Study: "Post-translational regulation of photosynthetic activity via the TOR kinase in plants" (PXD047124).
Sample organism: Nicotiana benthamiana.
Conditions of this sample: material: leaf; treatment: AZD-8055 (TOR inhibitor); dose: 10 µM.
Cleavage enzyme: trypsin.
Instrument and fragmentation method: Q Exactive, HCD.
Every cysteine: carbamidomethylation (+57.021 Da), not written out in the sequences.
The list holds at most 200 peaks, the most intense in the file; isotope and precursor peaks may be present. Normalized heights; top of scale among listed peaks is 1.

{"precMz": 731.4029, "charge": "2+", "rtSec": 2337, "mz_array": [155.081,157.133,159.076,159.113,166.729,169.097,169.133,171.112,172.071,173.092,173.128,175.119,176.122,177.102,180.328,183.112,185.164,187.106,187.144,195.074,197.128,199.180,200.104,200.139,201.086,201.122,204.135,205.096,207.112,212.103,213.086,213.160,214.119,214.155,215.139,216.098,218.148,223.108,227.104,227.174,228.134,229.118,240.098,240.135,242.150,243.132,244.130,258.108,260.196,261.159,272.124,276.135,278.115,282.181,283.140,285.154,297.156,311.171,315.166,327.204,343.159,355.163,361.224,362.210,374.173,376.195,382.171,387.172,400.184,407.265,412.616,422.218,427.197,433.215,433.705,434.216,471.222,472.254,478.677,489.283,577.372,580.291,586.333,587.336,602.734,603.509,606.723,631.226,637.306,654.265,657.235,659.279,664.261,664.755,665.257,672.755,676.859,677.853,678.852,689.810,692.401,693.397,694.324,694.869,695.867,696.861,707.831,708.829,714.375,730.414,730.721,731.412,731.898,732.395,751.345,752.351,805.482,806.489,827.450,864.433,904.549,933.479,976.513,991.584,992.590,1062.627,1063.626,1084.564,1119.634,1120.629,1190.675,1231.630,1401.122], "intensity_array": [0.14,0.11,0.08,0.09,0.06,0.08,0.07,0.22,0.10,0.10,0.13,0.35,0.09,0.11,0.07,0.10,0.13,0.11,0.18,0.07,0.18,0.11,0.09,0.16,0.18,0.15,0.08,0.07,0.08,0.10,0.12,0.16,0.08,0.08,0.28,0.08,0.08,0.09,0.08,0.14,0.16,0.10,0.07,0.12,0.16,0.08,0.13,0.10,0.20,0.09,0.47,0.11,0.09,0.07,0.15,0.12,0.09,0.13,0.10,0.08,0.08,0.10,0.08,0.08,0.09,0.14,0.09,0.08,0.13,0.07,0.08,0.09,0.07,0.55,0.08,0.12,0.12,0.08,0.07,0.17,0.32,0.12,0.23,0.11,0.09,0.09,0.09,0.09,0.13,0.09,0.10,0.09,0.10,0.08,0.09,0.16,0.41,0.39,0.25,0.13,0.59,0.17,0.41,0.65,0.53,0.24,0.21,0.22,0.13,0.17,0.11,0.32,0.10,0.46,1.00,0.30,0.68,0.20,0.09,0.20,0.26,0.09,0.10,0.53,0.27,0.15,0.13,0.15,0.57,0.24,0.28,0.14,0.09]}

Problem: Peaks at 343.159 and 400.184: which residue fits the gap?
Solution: The step is 57.025; glycine (G) has residue mass 57.021 and matches it.

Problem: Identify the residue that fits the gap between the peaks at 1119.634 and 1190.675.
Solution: The gap is 71.041, which matches alanine (A), residue mass 71.037.

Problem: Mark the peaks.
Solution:
y(2)+ +LK 260.196
y(3)+ +F 407.265
y(5)+ +GL 577.372
y(6)+ +N[Deamidated] 692.401
y(7)+ +L 805.482
y(8)+ +V 904.549
y(9)+ +S 991.584
y(10)+ +A 1062.627
y(11)+ +G 1119.634
y(12)+ +A 1190.675
b(3)+ +AAE 272.124
b(4)+ +A 343.159
b(5)+ +G 400.184
b(6)+ +A 471.222
b(5)-H2O+ 382.171
a(3)+ 244.130
a(4)+ 315.166
int. AGA 200.104
int. GAS 216.098
int. EAG-H2O 240.098
int. EAG 258.108
y(7)+ isotope 806.489
y(9)+ isotope 992.590
y(10)+ isotope 1063.626
y(11)+ isotope 1120.629

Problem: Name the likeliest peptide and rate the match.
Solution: AAEAGASVLN[Deamidated]GLFLK (prob. 0.99)